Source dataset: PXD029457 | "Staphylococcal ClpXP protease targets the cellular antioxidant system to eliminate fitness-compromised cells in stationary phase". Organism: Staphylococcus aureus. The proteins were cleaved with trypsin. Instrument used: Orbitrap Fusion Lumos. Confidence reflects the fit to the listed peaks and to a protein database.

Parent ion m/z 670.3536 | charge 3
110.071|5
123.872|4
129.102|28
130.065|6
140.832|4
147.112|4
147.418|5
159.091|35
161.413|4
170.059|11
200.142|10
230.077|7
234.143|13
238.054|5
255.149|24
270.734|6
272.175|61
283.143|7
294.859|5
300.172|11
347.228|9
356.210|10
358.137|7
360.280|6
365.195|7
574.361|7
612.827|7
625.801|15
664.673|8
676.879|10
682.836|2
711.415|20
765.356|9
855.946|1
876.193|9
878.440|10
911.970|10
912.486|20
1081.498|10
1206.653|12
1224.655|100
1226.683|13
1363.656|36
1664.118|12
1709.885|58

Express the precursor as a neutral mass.
Multiplying (m/z − 1.00728) by 3 gives a neutral mass of 2008.039 Da.

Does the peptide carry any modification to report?
No reportable modification.

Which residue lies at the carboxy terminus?
Lysine, i.e. K.

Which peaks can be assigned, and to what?
ion	m/z
immonium H	110.071
y(1)-H2O	129.102
y(1)	147.112
immonium W	159.091
int. ND	230.077
y(2)	234.143
a(2)	272.175
b(2)	300.172
y(3)	347.228
y(6)++	356.210
int. NDGA	358.137
int. HNI	365.195
y(5)	574.361
y(11)++	612.827
parent-NH3+++	664.673
y(12)++	676.879
y(6)	711.415
y(17)++	911.970
b(10)-NH3	1081.498
y(11)-H2O	1206.653
y(11)	1224.655
y(16)	1709.885

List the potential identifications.
WLNDGAKPTDTVHNILSK, 99%

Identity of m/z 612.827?
Ion y(11)++ is the peak at m/z 612.827: the last 11 residues (PTDTVHNILSK), charge 2+.